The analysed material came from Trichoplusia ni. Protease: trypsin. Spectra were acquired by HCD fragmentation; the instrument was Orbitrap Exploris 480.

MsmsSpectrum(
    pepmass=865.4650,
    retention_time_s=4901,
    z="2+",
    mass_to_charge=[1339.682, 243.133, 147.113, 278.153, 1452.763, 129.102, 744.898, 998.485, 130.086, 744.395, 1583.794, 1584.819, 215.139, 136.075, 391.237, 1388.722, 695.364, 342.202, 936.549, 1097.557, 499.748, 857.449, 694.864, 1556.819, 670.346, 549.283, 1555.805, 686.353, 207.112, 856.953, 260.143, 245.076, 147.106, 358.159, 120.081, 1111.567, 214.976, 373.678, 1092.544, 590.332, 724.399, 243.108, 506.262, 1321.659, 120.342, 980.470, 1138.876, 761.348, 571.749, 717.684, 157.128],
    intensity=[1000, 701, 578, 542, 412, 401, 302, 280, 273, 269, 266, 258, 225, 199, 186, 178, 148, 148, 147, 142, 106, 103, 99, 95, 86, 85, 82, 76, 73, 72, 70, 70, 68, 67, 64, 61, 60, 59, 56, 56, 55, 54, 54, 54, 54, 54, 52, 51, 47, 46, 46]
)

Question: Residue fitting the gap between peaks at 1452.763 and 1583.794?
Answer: Difference 131.031, in line with methionine (M) (residue mass 131.040).

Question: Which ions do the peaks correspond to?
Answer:
m/z 129.102: y1-H2O
m/z 130.086: y1-NH3
m/z 147.113: y1
m/z 215.139: a2
m/z 243.133: b2
m/z 260.143: y2-H2O
m/z 278.153: y2
m/z 342.202: b3
m/z 391.237: y3
m/z 506.262: y4
m/z 670.346: b12++
m/z 686.353: y12-NH3++
m/z 694.864: y12++
m/z 695.364: y12++ isotope
m/z 724.399: b6
m/z 744.395: y13++
m/z 744.898: y13++ isotope
m/z 856.953: p-NH3++
m/z 857.449: p-NH3++ isotope
m/z 936.549: b8
m/z 1339.682: b12
m/z 1388.722: y12
m/z 1452.763: b13
m/z 1555.805: a14
m/z 1556.819: a14 isotope
m/z 1583.794: b14

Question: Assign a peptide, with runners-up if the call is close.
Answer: LEVPERVLNSSDIMK
Assignment confidence: 99%

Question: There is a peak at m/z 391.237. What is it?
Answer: Identity of m/z 391.237: y3 - the last 3 residues (IMK), charge 1+.

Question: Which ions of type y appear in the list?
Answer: y1, y2, y3, y4, y12 and y13.

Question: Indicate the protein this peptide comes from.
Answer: Kinesin-like protein KIF20B isoform X1 (LOC113499871, A0A7E5W7P1), residues 860 to 874.

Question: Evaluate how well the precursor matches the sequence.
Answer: The calculated m/z comes out at 865.4613, for an error of +4.3 ppm.